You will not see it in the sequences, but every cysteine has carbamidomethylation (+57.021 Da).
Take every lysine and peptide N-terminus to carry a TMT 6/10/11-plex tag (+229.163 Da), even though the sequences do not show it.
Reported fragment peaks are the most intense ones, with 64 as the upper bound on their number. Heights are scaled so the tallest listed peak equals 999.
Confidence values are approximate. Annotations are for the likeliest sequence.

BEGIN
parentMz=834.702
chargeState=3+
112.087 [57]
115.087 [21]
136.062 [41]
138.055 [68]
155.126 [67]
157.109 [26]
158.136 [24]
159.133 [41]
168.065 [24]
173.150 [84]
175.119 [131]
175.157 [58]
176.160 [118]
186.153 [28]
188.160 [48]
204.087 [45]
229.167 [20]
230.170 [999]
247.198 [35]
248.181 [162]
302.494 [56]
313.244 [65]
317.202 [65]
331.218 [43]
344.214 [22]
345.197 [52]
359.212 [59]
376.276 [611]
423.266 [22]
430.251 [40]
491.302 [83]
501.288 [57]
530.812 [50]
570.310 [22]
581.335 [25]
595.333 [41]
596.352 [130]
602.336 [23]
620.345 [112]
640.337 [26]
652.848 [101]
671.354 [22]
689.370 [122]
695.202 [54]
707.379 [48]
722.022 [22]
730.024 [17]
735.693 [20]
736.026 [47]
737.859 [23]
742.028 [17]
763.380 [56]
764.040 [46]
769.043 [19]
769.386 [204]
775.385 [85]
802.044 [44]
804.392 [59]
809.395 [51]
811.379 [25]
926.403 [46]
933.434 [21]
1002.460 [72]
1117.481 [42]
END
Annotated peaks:
| m/z | ion |
|---|---|
| 230.170 | cleaved tag |
| 317.202 | b1 |
| 376.276 | y1 |
| 423.266 | b4^2 |
| 491.302 | y2 |
| 530.812 | b6^2 |
| 595.333 | b7^2 |
| 602.336 | y3-H2O |
| 620.345 | y3 |
| 652.848 | b8^2 |
| 689.370 | y4-H3PO4 |
| 802.044 | p-H3PO4^3 |
| 804.392 | y5-H3PO4 |
| 809.395 | b11-H3PO4^2 |
| 933.434 | y6-H3PO4 |
ID: SGKNSQEDS[Phospho]EDS[Phospho]EDK - 99%
Formula: C86[13C]12H161N22[15N]3O46P2 | Calculated monoisotopic mass: 2501.0816 Da | Protein: Nuclear ubiquitous casein and cyclin-dependent kinase substrate 1 (NUCKS1, Q9H1E3) | Protein's organism: Homo sapiens | Residues whose order the peaks leave open: G2-N4, S5-Q6, S9-S12

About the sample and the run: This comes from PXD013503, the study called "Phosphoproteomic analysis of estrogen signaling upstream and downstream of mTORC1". The sample is from Homo sapiens. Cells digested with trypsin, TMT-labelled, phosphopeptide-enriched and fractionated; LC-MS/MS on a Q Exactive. The sample: strain: MCF-7; material: cells; mixed conditions: estrogen; estrogen plus rapamycin. Tandem mass spectra were obtained on Q Exactive.